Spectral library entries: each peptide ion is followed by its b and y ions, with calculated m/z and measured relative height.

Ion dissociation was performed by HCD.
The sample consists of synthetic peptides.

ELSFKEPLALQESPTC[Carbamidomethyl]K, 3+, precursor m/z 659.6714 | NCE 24
721.319; 100 = y6 / 849.377; 75 = y7 / 592.276; 71 = y5 / 1015.546; 58 = b9 / 505.244; 49 = y4 / 867.940; 47 = y15²⁺ / 481.734; 28 = y8²⁺ / 962.461; 22 = y8 / 425.192; 22 = y7²⁺ / 1128.630; 19 = b10 /
243.134; 18 = b2 / 508.277; 17 = b9²⁺ / 944.509; 15 = b8 / 1033.498; 14 = y9 / 564.819; 11 = b10²⁺ / 693.369; 8 = b12²⁺ / 734.372; 8 = b6 / 307.143; 8 = y2 / 628.848; 7 = b11²⁺ / 750.890; 7 = y13²⁺ /
824.424; 7 = y14²⁺ / 253.126; 6 = y4²⁺ / 147.113; 5 = y1 / 408.191; 5 = y3 / 472.758; 4 = b8²⁺ / 1243.635; 4 = y11 / 517.253; 4 = y9²⁺ / 296.642; 3 = y5²⁺ / 622.321; 3 = y11²⁺ / 330.166; 3 = b3 /
605.329; 3 = b5 / 736.885; 2 = b13²⁺ / 924.482; 2 = y16²⁺ / 361.163; 1 = y6²⁺ / 1372.678; 1 = y12 / 686.842; 1 = y12²⁺ / 1256.688; 1 = b11

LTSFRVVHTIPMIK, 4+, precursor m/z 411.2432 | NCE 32
488.290; 100 = y4 / 147.113; 85 = y1 / 260.197; 42 = y2 / 521.296; 36 = b9²⁺ / 499.287; 25 = b13³⁺ / 470.772; 22 = b8²⁺ / 510.294; 16 = y13³⁺ / 803.477; 16 = b7 / 391.237; 16 = y3 / 215.139; 14 = b2 /
702.422; 14 = y6 / 1041.584; 14 = b9 / 402.242; 12 = b7²⁺ / 601.374; 10 = y5 / 244.649; 8 = y4²⁺ / 940.536; 7 = b8 / 704.409; 6 = b6 / 420.244; 6 = y7²⁺ / 597.363; 5 = y10²⁺ / 839.481; 4 = y7 /
714.413; 4 = y12²⁺ / 577.838; 4 = b10²⁺ / 476.611; 4 = y12³⁺

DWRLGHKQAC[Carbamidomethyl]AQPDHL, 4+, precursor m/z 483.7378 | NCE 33
481.241; 100 = y4 / 269.161; 59 = y2 / 132.102; 43 = y1 / 241.124; 24 = y4²⁺ / 662.322; 23 = b11²⁺ / 546.789; 23 = b9²⁺ / 384.188; 23 = y3 / 418.205; 19 = b10³⁺ / 626.804; 19 = b10²⁺ / 511.270; 17 = b8²⁺ /
458.215; 13 = b3 / 441.884; 11 = b11³⁺ / 383.193; 9 = b6²⁺ / 456.206; 9 = y8²⁺ / 765.379; 9 = b6 / 447.241; 9 = b7²⁺ / 628.320; 7 = b5 / 364.861; 5 = b9³⁺ / 571.299; 5 = b4 / 680.336; 3 = y6 /
609.299; 3 = y5 / 726.352; 3 = b12²⁺ / 893.474; 2 = b7 / 544.279; 2 = y14³⁺ / 302.114; 2 = b2 / 584.282; 2 = y10²⁺

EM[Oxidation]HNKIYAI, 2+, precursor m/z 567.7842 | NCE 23
502.237; 100 = b8²⁺ / 203.139; 36 = y2 / 466.718; 28 = b7²⁺ / 932.429; 27 = b7 / 769.366; 24 = b6 / 858.483; 20 = y7 / 429.745; 18 = y7²⁺ / 366.202; 17 = y3 / 132.102; 11 = y1 / 1003.467; 10 = b8 /
656.282; 7 = b5 / 277.085; 7 = b2 / 503.263; 6 = y8²⁺ / 721.424; 6 = y6 / 414.144; 5 = b3

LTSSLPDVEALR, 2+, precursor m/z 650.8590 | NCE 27
799.431; 100 = y7 / 1086.579; 19 = y10 / 215.139; 11 = b2 / 400.219; 9 = y7²⁺ / 389.203; 7 = b4 / 912.515; 6 = y8 / 999.547; 6 = y9 / 587.351; 5 = y5 / 502.287; 5 = b5 / 702.378; 2 = y6 /
1187.627; 2 = y11 / 488.283; 2 = y4 / 456.761; 2 = y8²⁺ / 175.119; 2 = y1 / 359.240; 2 = y3 / 594.317; 1 = y11²⁺ / 288.203; 1 = y2 / 302.171; 1 = b3 / 543.793; 1 = y10²⁺

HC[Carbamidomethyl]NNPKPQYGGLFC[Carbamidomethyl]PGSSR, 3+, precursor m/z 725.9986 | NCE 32
1425.658; 100 = y13 / 526.183; 93 = b4 / 1200.547; 93 = y11 / 1037.483; 90 = y10 / 810.356; 85 = y7 / 298.097; 68 = b2 / 503.257; 67 = y5 / 713.333; 57 = y13²⁺ / 136.073; 49 = imm. Y / 663.288; 47 = y6 /
980.462; 45 = y9 / 1019.965; 38 = y18²⁺ / 751.330; 37 = b6 / 175.119; 31 = y1 / 825.906; 21 = y15²⁺ / 623.235; 17 = b5 / 627.278; 15 = b11²⁺

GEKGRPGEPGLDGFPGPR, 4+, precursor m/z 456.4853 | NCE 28
426.246; 100 = y4 / 625.810; 63 = b13²⁺ / 213.627; 38 = y4²⁺ / 483.244; 21 = b10²⁺ / 539.786; 18 = b11²⁺ / 329.193; 14 = y3 / 597.299; 12 = b12²⁺ / 699.344; 6 = b14²⁺ / 811.406; 5 = b8 / 272.172; 4 = y2 /
175.119; 3 = y1 / 630.336; 3 = y6 / 406.206; 3 = b8²⁺ / 187.071; 2 = b2 / 528.289; 2 = b5 / 965.480; 2 = b10 / 573.314; 2 = y5 / 648.323; 2 = y13²⁺ / 625.342; 1 = b6 / 745.363; 1 = y7 /
589.304; 1 = y17³⁺ / 454.733; 1 = b9²⁺ / 398.535; 1 = b12³⁺ / 1250.612; 1 = b13 / 372.188; 1 = b4 / 682.363; 1 = b7 / 287.161; 1 = y5²⁺

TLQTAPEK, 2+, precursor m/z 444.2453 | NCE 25
673.352; 100 = y6 / 444.245; 94 = y4 / 215.139; 49 = b2 / 545.293; 30 = y5 / 373.208; 13 = y3 / 147.113; 11 = y1 / 393.721; 9 = y7²⁺ / 337.179; 9 = y6²⁺ / 343.198; 8 = b3